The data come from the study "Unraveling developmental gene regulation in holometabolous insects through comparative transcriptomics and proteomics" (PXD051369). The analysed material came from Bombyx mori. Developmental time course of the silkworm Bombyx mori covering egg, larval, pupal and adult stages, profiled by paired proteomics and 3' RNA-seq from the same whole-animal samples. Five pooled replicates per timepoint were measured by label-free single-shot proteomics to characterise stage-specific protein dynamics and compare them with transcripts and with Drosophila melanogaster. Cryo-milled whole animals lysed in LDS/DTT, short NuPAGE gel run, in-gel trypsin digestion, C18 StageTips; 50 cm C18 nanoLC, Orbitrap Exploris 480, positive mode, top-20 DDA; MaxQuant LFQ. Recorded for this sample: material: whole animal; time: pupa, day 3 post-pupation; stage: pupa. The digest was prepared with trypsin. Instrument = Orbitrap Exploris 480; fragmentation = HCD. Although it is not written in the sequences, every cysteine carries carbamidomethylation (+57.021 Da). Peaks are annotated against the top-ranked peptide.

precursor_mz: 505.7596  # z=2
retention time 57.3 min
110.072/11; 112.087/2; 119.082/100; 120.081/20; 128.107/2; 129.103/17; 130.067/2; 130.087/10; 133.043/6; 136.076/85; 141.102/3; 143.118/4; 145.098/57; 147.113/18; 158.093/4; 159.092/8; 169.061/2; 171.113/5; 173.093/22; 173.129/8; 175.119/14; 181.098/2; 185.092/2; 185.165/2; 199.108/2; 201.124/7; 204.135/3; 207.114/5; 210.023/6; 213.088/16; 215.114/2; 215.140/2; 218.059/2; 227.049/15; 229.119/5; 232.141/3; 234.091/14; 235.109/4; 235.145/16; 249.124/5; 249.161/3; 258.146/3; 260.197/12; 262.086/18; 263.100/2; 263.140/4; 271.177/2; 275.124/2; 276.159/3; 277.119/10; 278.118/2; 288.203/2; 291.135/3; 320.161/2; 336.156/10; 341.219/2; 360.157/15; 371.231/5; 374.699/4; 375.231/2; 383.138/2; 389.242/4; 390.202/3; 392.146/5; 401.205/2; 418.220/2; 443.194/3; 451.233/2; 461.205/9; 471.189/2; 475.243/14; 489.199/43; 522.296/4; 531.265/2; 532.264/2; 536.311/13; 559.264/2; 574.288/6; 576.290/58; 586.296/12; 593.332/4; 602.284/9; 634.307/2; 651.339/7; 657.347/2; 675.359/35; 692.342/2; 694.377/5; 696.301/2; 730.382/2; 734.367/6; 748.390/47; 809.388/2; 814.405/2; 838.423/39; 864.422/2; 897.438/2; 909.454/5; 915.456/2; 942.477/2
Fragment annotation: y1 +R 175.119, y2 +G 232.141, y3 +W 418.220, y4 +G 475.243, y5 +T 576.290, y6 +V 675.359, y7 +Y 838.423, y8 +A 909.454, b2 +TA 173.093, b3 +Y 336.156, y1-NH3 158.093, y2-NH3 215.114, y5-NH3 559.264, y6-H2O 657.347, a2 145.098, int(VTG) 258.146, imm. R-NH3 112.087, imm. Y 136.076, imm. W 159.092
Interpretation: TAYVTGWGR 0.99
Mods: none
Cleavages seen: 8 of 8
From protein: Peptidase S1 domain-containing protein (A0A8R2C9V5)
Protein's organism: Bombyx mori
Order not shown by the fragments: none